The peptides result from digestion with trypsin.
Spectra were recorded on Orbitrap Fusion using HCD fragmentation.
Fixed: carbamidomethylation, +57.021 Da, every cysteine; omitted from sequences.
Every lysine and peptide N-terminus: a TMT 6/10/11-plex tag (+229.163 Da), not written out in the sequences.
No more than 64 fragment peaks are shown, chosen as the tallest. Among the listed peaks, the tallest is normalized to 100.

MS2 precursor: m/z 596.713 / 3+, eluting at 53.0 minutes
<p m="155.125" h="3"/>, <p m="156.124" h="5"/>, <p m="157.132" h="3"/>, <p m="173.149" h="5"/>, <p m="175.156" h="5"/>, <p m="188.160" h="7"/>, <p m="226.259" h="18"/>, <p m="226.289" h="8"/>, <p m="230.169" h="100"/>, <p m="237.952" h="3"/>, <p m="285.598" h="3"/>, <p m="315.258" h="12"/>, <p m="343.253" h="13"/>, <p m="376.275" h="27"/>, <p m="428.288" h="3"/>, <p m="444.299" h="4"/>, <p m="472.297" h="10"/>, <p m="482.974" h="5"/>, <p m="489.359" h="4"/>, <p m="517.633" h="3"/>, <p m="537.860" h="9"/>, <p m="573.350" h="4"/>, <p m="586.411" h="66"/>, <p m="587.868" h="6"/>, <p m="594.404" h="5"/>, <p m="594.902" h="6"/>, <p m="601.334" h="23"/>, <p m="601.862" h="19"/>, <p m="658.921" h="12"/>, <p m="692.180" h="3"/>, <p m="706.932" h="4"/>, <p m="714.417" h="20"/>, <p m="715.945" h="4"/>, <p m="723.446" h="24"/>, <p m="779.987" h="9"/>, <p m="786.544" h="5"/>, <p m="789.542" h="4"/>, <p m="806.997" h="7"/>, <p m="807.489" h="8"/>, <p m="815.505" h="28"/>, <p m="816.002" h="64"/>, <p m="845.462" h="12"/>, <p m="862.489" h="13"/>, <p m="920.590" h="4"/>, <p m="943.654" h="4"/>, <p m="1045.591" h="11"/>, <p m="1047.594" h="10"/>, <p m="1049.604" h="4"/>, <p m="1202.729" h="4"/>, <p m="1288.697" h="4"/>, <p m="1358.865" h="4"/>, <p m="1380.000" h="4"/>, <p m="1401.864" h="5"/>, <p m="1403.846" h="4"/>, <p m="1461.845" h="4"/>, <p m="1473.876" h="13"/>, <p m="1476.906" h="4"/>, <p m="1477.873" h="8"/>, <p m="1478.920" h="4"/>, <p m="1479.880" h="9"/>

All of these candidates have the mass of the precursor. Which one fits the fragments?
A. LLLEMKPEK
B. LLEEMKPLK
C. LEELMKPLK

The answer is C, LEELMKPLK.

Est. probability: 99%
Interpreted peaks:
230.169: tag ion
315.258: a(1)
343.253: b(1)
376.275: y(1)
444.299: a(2)
472.297: b(2)
489.359: y(2)
537.860: y(5)^2
573.350: a(3)
586.411: y(3)
594.404: y(6)^2
594.902: y(6)^2+i
601.334: b(3)
601.862: b(6)^2
658.921: y(7)^2
706.932: b(8)^2
714.417: b(4)
723.446: y(8)^2
845.462: b(5)
943.654: y(4)
1202.729: b(6)